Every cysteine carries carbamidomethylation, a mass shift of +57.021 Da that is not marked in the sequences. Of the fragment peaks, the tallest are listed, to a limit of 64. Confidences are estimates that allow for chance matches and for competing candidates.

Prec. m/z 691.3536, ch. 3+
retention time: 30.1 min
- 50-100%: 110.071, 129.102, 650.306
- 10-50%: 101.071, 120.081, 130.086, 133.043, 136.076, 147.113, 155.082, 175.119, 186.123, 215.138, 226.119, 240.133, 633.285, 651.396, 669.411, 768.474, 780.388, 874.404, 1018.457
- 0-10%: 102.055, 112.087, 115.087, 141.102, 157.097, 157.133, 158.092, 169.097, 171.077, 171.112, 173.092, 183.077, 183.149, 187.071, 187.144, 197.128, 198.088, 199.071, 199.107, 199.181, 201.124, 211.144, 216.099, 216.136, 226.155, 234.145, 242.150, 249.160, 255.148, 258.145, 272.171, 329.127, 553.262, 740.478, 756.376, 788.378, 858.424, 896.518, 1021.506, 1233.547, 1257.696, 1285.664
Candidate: GRAAILSVAGSAGSSHPACFR (very high)
Elemental formula: C87H142N30O27S
Calculated mass: 2071.0381 Da
Precursor error: +0.4 ppm
Share of listed intensity explained: 45%
Bonds covered: 10 of 20
Observed mass: 2071.039 Da
Order not shown by the fragments: G1-S7, S11-A12, G13-S14, A18-F20
Assignments:
110.07 imm(H)
112.09 imm(R-NH3)
120.08 imm(F)
133.04 imm(C(cam))
158.09 y1-NH3
175.12 y1
198.09 internal AGS-H2O
216.10 internal AGS
240.13 internal SVA-H2O
258.15 internal SVA
329.13 internal PAC
553.26 y4
633.29 y5-NH3
650.31 y5
651.40 b7-H2O
669.41 b7
740.48 a8
768.47 b8
874.40 y7
896.52 b10
1018.46 y9
1233.55 y12
1257.70 a15
1285.66 b15

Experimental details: Note that fragmentation was by HCD. Origin: chemical peptide synthesis.